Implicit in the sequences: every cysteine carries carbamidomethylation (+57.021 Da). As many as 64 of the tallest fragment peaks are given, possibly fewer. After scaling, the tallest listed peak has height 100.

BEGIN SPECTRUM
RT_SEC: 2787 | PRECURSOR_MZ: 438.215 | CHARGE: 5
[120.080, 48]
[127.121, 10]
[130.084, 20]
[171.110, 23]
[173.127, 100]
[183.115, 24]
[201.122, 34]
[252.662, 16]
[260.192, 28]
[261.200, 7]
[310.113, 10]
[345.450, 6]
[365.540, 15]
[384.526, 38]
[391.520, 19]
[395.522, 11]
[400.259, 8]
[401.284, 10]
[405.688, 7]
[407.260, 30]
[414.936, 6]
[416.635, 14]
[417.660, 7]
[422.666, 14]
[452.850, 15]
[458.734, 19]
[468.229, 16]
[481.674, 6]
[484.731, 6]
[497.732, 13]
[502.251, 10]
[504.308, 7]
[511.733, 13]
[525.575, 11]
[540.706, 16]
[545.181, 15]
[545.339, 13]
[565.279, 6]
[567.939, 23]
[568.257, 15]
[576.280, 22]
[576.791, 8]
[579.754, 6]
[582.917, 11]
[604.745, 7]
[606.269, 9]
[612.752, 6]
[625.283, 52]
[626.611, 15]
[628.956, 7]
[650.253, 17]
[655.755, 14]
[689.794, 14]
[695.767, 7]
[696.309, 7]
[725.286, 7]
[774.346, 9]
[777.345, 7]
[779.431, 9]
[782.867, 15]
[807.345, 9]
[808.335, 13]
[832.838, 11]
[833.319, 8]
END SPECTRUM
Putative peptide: TVIGDHGDELFSVFGAPFLK with a calcium ion in place of two protons (+37.947 Da); the site is not settled [probable]
Protein match: Liver carboxylesterase 1 (CES1, P23141); Protein's organism: Homo sapiens
Explained peaks:
ion	m/z
imm F	120.08
y1-NH3	130.08
int. IG	171.11
a2	173.13
b2-H2O	183.12
b2	201.12
y4++	252.66
y2	260.19
int. GDH	310.11
y3	407.26
b9++	481.67
y4	504.31
y15+++	567.94
y16+++	606.27
y17+++	625.28
y14-NH3++	774.35
y7	779.43
y14++	782.87
b8	833.32

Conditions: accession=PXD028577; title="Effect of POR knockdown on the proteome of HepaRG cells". Species sampled: Homo sapiens. Conditions of this sample: strain: HepaRG; material: differentiated HepaRG cells. The proteins were cleaved with trypsin. Spectra from 6550 iFunnel Q-TOF LC/MS.